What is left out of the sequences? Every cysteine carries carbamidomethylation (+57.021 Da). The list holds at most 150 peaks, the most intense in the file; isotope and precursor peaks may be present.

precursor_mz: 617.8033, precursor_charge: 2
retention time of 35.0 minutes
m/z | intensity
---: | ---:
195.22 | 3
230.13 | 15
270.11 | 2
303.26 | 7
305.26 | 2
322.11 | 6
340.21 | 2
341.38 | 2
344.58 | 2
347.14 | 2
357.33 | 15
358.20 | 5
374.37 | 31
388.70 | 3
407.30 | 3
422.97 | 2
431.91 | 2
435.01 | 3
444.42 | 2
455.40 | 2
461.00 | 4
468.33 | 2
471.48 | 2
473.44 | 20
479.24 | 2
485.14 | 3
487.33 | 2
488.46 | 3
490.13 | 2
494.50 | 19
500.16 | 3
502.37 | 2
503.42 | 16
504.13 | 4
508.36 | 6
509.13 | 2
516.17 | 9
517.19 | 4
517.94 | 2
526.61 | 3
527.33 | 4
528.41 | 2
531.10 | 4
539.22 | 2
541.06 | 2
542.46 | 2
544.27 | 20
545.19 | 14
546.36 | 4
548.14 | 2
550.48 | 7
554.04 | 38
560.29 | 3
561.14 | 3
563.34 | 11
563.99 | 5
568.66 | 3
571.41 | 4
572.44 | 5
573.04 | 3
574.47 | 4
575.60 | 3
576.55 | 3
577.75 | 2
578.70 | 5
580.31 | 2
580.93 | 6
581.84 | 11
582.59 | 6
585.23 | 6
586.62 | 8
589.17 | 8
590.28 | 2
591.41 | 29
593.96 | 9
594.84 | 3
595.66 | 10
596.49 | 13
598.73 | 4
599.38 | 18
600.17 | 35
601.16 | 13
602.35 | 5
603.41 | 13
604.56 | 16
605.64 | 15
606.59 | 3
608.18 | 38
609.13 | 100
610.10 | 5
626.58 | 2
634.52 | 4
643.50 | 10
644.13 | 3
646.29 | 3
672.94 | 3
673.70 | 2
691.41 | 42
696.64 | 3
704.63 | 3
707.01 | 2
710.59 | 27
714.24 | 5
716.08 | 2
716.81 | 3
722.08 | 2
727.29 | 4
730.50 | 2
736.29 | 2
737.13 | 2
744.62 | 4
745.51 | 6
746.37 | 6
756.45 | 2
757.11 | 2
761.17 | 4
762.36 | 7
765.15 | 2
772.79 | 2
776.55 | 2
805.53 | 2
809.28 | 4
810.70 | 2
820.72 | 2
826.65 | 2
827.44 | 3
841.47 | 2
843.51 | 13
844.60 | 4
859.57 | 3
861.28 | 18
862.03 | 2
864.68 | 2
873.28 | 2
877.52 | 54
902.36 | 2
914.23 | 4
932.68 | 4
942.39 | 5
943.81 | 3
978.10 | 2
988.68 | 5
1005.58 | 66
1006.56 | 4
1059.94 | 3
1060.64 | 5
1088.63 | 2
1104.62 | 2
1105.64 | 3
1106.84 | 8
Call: TQQWSMVAQR (0.99)
Modifications: none; Matched intensity: 43%; Bonds covered: 8 of 9; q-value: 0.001; Protein match: SWI/SNF chromatin-remodeling complex subunit SWI1 (SWI1, P09547); Location: 459-468; Species: Saccharomyces cerevisiae; Measured neutral mass: 1233.592 Da; Residues whose order the peaks leave open: T1-Q2
Assigned peaks:
mz,ion
230.13,b2
303.26,y2
340.21,b3-H2O
357.33,y3-NH3
374.37,y3
473.44,y4
494.50,y8-H2O++
503.42,y8++
527.33,b4-NH3
544.27,b4
603.41,a5
604.56,y5
609.13,precursor-H2O++
691.41,y6
762.36,b6
843.51,b7-H2O
844.60,b7-H2O isotope
861.28,b7
877.52,y7
1005.58,y8
1006.56,y8 isotope
1060.64,b9

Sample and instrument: Species: Saccharomyces cerevisiae. Sample details: material: daughter cells; treatment: alpha-factor synchronization; time: one cell cycle after G1 release; fraction: fraction 20. Cleavage enzyme: trypsin. Instrument for these spectra: LTQ Orbitrap. Fragment m/z values are accurate only to about 0.5.